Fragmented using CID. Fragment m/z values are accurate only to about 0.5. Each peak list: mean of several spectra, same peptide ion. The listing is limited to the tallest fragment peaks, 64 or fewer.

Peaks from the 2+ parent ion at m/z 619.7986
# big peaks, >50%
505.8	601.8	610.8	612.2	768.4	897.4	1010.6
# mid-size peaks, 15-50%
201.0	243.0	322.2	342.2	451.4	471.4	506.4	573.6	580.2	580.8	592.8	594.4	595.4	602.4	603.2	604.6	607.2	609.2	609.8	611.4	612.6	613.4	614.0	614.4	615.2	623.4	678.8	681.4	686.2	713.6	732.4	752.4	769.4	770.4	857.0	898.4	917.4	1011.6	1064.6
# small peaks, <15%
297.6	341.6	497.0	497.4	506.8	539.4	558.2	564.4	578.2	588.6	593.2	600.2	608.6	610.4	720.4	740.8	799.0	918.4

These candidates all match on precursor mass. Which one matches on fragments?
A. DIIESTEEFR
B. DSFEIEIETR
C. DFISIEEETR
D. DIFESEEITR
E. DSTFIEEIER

Candidate A.

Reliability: 0.99
Fragment ions:
201.0: a2
322.2: y2
342.2: b3
451.4: y3
471.4: b4
505.8: y8++
558.2: b5
580.2: y4
610.8: p-H2O++
681.4: y5
768.4: y6
769.4: y6 M+1
897.4: y7
898.4: y7 M+1
917.4: b8
918.4: b8 M+1
1010.6: y8
1011.6: y8 M+1
1064.6: b9